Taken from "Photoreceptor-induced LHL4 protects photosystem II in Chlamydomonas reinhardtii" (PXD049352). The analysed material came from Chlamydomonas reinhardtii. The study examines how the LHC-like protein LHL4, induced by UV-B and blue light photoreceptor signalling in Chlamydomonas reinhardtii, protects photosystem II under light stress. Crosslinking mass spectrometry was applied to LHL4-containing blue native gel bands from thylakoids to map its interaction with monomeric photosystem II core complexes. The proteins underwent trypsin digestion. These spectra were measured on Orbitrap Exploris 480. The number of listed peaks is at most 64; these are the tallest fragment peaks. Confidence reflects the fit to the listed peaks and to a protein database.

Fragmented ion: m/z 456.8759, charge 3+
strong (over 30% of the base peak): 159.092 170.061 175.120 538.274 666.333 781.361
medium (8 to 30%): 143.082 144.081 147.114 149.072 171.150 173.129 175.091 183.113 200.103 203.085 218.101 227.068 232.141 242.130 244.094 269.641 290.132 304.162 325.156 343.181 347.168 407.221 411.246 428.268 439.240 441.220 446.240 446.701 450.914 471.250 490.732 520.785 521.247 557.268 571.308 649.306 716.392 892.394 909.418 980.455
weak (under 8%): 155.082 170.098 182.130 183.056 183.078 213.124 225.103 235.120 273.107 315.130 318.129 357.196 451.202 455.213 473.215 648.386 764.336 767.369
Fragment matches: 143.082 -> int. AA, 159.092 -> W immonium, 175.091 -> int. MA-CO, 175.120 -> y1, 200.103 -> int. AQ, 203.085 -> int. MA, 235.120 -> int. PH, 244.094 -> int. QD, 269.641 -> y4 2+, 290.132 -> a2, 304.162 -> y2, 315.130 -> int. AQD, 318.129 -> b2, 325.156 -> y5-NH3 2+, 441.220 -> y3, 446.701 -> y7-NH3 2+, 451.202 -> precursor-NH3 3+, 455.213 -> y7 2+, 490.732 -> y8 2+, 521.247 -> y4-NH3, 538.274 -> y4, 649.306 -> y5-NH3, 666.333 -> y5, 764.336 -> y6-NH3, 781.361 -> y6, 892.394 -> y7-NH3, 909.418 -> y7, 980.455 -> y8
Peptide: WMAAQDQPHER
Confidence in the match: near certain
Theoretical neutral mass: 1367.6041 Da
Precursor mass error: +1.3 ppm
Matched intensity: 55%
Backbone bonds with an ion: 9 of 10
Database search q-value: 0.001
From protein: Photosystem II D2 protein (psbD, P06007)
Protein's organism: Chlamydomonas reinhardtii
Measured neutral mass: 1367.606 Da
Order not shown by the fragments: W1-M2